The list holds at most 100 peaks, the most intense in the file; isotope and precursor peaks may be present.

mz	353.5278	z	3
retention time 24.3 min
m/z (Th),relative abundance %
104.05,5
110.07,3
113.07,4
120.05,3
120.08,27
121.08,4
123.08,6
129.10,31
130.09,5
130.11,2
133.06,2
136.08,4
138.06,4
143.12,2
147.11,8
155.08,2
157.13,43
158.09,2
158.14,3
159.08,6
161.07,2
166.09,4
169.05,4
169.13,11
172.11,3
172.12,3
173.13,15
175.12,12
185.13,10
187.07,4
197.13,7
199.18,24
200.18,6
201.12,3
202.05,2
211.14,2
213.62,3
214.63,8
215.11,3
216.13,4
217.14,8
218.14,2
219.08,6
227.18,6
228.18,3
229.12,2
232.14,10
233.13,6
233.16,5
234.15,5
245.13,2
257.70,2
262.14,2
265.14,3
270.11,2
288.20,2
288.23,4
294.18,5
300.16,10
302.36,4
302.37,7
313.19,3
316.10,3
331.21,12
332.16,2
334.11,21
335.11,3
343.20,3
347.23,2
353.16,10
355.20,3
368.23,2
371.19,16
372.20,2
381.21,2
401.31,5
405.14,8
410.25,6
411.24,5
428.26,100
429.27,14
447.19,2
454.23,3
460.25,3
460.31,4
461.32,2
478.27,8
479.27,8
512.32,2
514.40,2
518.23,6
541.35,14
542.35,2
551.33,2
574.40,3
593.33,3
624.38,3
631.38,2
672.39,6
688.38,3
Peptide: AIDAM[+15.9949]IPVGR [99%]
PTMs: oxidation on M5 | Formula: C45H79N13O14S | Precursor mass error: +2.4 ppm | Matched intensity: 53% | Cleavages seen: 8 of 9 | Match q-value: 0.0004 | Protein match: ATP synthase subunit alpha 2 (atpA2, Q5ZR99) | Neutral mass: 1057.562 Da | Order not shown by the fragments: A1-I2
Peaks accounted for: 428.26 is y4 | 157.13 is a2 | 334.11 is int. DAM[+15.9949] | 371.19 is b4 | 541.35 is y5 | 429.27 is y4 13C | 175.12 is y1 | 331.21 is y3 | 169.13 is int. PV-CO | 185.13 is b2 | 232.14 is y2 | 300.16 is b3 | 214.63 is y4^2 | 197.13 is int. PV | 219.08 is int. AM[+15.9949] | 410.25 is y4-H2O | 518.23 is b5 | 159.08 is int. DA-CO | 104.05 is imm M | 411.24 is y4-NH3 | 187.07 is int. DA | 343.20 is a4 | 624.38 is y6-CH4SO | 454.23 is b5-CH4SO | 158.14 is a2 13C | 201.12 is int. ID-CO | 335.11 is int. DAM[+15.9949] 13C | 215.11 is y2-NH3 | 688.38 is y6 | 542.35 is y5 13C | 372.20 is b4 13C | 158.09 is y1-NH3 | 229.12 is int. ID | 447.19 is int. IDAM[+15.9949] | 332.16 is int. AM[+15.9949]I | 211.14 is int. IP

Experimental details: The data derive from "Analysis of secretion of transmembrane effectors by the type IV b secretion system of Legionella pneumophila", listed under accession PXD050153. Derived from Legionella pneumophila. enzyme=trypsin. Mass spectrometer Q Exactive, fragmentation HCD.